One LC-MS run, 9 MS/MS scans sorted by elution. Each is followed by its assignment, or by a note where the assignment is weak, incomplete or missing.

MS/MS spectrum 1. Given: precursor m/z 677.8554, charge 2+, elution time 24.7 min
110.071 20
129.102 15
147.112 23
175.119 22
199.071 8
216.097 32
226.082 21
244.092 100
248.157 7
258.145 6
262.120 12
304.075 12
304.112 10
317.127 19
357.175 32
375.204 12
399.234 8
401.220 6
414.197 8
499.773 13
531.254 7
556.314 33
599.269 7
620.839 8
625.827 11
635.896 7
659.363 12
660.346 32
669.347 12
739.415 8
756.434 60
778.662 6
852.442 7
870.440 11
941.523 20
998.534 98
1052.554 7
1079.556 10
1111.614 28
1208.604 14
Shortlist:
#1 NEIGGQPNRIEK (confident, 99%)
Modifications: none
Formula: C56H95N19O20
Calculated mass: 1353.7001 Da
Cleavages seen: 7 of 11
Neutral mass: 1353.696 Da
Peak assignments:
b2: 244.092
y9: 998.534
y6: 756.434
y10++: 556.314
a2: 216.097
b3: 357.175
y10: 1111.614
y1: 147.112
b2-H2O: 226.082
y8: 941.523
y1-H2O: 129.102
b11: 1208.604
y9++: 499.773
parent-NH3++: 669.347
b10: 1079.556
y6-NH3: 739.415
int RIE: 399.234
b4: 414.197
y11++: 620.839
b6: 599.269
y2-H2O: 258.145

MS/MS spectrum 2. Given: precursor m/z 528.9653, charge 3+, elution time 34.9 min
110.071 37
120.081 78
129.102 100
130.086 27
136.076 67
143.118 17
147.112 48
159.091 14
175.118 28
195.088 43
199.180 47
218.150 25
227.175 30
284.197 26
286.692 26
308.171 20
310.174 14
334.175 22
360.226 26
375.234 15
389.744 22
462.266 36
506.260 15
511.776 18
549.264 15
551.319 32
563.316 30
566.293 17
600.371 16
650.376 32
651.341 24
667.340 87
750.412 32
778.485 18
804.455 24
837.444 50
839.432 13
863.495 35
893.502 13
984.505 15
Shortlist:
#1 KKETIFGITQQYK selected as M+1 (confident, 99%)
Modifications: none
Formula: C73H118N18O21
Calculated mass: 1582.8719 Da
Cleavages seen: 8 of 12
Neutral mass: 1583.874 Da (M+1 peak)
Peak assignments:
b2++: 129.102
y5: 667.340
Imm-F: 120.081
Imm-Y: 136.076
y7: 837.444
y1: 147.112
y1-NH3: 130.086
b7: 804.455
y5++: 334.175
y4: 566.293
b5: 600.371
y4-NH3: 549.264
y8: 984.505
y2: 310.174

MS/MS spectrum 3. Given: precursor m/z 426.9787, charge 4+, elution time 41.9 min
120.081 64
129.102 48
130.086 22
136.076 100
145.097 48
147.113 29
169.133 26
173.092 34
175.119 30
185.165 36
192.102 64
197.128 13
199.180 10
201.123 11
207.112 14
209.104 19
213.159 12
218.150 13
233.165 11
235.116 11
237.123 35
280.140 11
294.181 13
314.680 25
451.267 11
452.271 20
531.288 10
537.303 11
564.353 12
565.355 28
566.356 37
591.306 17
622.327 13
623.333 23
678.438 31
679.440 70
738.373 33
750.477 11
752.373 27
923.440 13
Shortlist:
#1 YTPVLQHISAHYFK selected as M+1 (probable, 85%)
Modifications: none
Formula: C82H118N20O20
Calculated mass: 1702.8831 Da
Cleavages seen: 4 of 13
Neutral mass: 1703.886 Da (M+1 peak)
Peak assignments:
Imm-Y: 136.076
Imm-F: 120.081
y1-H2O: 129.102
a2: 237.123
y1: 147.113
y6: 752.373
y1-NH3: 130.086
y2: 294.181
y10++: 622.327

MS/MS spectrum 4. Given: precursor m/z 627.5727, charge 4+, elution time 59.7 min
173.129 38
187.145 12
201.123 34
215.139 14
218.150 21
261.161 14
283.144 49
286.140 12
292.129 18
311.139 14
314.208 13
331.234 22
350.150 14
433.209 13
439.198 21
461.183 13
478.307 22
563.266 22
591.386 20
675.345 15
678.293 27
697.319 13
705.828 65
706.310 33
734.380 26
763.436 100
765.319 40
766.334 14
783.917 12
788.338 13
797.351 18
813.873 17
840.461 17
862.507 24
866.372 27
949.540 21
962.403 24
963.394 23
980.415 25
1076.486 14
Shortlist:
#1 LTELHKEENSNDFSVGDIFLAK selected as M+1 (probable, 90%)
Modifications: none
Formula: C111H172N28O38
Calculated mass: 2505.2387 Da
Cleavages seen: 9 of 21
Neutral mass: 2506.262 Da (M+1 peak)
Peak assignments:
y7: 763.436
b12++: 705.828
y2-NH3: 201.123
y8: 862.507
y3: 331.234
y4: 478.307
y2: 218.150
y9: 949.540
y5: 591.386
b14-H2O++: 813.873
b2: 215.139
int IF: 261.161
y3-NH3: 314.208
int GDIF: 433.209
b12-NH3++: 697.319
int GDI: 286.140
a2: 187.145

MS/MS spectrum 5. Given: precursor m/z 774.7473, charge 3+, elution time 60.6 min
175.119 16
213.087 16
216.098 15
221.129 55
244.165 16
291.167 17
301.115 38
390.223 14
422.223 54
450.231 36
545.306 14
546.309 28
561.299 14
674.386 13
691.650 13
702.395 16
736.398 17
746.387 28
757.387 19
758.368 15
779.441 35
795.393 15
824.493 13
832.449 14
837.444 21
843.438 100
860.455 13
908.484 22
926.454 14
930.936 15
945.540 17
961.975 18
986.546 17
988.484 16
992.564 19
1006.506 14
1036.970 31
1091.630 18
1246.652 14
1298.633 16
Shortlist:
#1 IKEFVSQILEQYPPNAVAM(ox)K selected as M+1 (probable, 90%)
Modifications: oxidation on M19
Formula: C106H169N25O31S
Calculated mass: 2320.2137 Da
Cleavages seen: 5 of 19
Neutral mass: 2321.220 Da (M+1 peak)
Peak assignments:
y8: 843.438
y8++: 422.223
y8-CH4SO: 779.441
y7: 746.387
b8: 945.540
b7: 832.449
y9: 1006.506
y8-CH4SO++: 390.223

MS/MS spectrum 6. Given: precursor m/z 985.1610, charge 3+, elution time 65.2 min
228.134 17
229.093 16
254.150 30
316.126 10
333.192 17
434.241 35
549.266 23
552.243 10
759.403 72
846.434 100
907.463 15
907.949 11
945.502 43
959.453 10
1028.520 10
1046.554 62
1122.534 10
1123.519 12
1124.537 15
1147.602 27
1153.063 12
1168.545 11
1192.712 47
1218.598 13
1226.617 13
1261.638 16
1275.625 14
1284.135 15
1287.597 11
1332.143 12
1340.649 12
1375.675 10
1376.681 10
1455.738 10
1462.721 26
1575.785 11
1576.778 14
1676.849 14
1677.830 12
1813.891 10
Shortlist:
#1 ASINNSYQFLHTLSNNTTVSPIDTWK selected as M+2 (likely, 70%)
#2 ASLNNSYQFLHTLSNNTTVSPIDTWK selected as M+2 (unlikely, 30%)
These differ only by I and L, which have the same mass.
Neutral mass: 2952.461 Da (M+2 peak)
Peak assignments (first sequence):
y7: 846.434
y6: 759.403
y9: 1046.554
y8: 945.502
y3: 434.241
b3-H2O: 254.150
y10: 1147.602
y13: 1462.721
y4: 549.266
y2: 333.192
int IN: 228.134
y11: 1261.638
int NN: 229.093
y16++: 907.463
y15: 1676.849
b11: 1275.625
b14: 1576.778
y21++: 1226.617
y23-NH3++: 1332.143
y23++: 1340.649
y14: 1575.785
y12 iso1: 1376.681
y16: 1813.891
y18-H2O++: 1028.520
y12: 1375.675
int NNS: 316.126

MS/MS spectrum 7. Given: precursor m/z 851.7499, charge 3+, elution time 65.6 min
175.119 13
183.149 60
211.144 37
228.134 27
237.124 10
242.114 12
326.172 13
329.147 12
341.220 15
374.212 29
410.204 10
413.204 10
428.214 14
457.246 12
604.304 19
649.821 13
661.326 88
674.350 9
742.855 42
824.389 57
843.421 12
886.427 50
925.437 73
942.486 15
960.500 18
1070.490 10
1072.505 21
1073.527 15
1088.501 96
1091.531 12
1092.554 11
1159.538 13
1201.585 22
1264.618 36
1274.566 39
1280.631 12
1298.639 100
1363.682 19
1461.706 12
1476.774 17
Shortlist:
#1 STASVQSSLVMYPIYTYGTEAQR selected as M+1 (confident, 99%)
Modifications: none
Formula: C112H174N28O38S
Calculated mass: 2551.2265 Da
Cleavages seen: 10 of 22
Neutral mass: 2552.228 Da (M+1 peak)
Peak assignments:
y11: 1298.639
y9: 1088.501
y8: 925.437
int PI-CO: 183.149
y7: 824.389
int PI: 211.144
y3: 374.212
int VQ: 228.134
y10: 1201.585
y5: 604.304
b10: 960.500
b11-H2O: 1073.527
b10-H2O: 942.486
b5-H2O: 428.214
y1: 175.119
y11++: 649.821
b3-H2O: 242.114
b4-H2O: 329.147
y11-H2O: 1280.631
b11: 1091.531
b9-H2O: 843.421
y12: 1461.706
y9-H2O: 1070.490

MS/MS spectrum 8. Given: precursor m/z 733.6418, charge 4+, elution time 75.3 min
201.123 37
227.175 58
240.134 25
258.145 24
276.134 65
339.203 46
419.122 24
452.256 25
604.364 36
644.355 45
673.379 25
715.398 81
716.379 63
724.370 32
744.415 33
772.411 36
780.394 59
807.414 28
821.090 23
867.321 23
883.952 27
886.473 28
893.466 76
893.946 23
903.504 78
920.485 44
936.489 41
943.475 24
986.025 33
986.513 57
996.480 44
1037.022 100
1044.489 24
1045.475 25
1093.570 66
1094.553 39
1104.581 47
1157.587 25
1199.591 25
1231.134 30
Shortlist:
#1 IGISVFQITSVQDDRTHILNAFADAAK selected as M+1 (probable, 90%)
Modifications: none
Formula: C130H208N36O41
Calculated mass: 2929.5298 Da
Cleavages seen: 7 of 26
Neutral mass: 2930.538 Da (M+1 peak)
Peak assignments:
y19++: 1037.022
y20++: 1093.570
y18++: 986.513
y9: 920.485
y2-NH3: 201.123
y22++: 1231.134
y8: 807.414
y21++: 1157.587
int GIS-H2O: 240.134
int GIS: 258.145
y22+++: 821.090

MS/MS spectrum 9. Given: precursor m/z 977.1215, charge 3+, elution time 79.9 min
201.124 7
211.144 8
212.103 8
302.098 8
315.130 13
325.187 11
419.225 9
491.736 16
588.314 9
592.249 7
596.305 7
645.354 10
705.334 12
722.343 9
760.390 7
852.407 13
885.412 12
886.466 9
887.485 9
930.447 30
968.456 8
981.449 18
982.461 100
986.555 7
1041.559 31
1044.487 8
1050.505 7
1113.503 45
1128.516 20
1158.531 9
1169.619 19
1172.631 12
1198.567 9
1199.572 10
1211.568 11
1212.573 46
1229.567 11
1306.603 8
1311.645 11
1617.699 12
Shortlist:
#1 AENISVEQTPIEYFFNNPNMGGDALR selected as M+3 (unlikely, 25%)
#2 AENISVEQTPIEYFFN(deam)NPNMGGDALR selected as M+2 (unlikely, 25%)
#3 AENISVEQ(deam)TPIEYFFNNPNMGGDALR selected as M+2 (unlikely, 5%)
The extra dalton could be deamidation or an isotope peak.
Neutral mass: 2928.343 Da (M+3 peak)
Peak assignments (first sequence):
y9: 930.447
b3: 315.130
b12: 1311.645
y11: 1158.531
y6: 588.314
y10: 1044.487
b6-H2O: 596.305

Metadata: Organism of origin: Maribacter sp. MAR_2009_72. Sample details: strain: MAR_2009_72 (DSM 29384); material: cells; medium: HaHa_100V with 0.3 g/L casamino acids; treatment: galactose; dose: 2 g/L; time: harvest at OD600 0.25. The protein sample was treated with trypsin for digestion. Data were collected with HCD fragmentation on Q Exactive HF.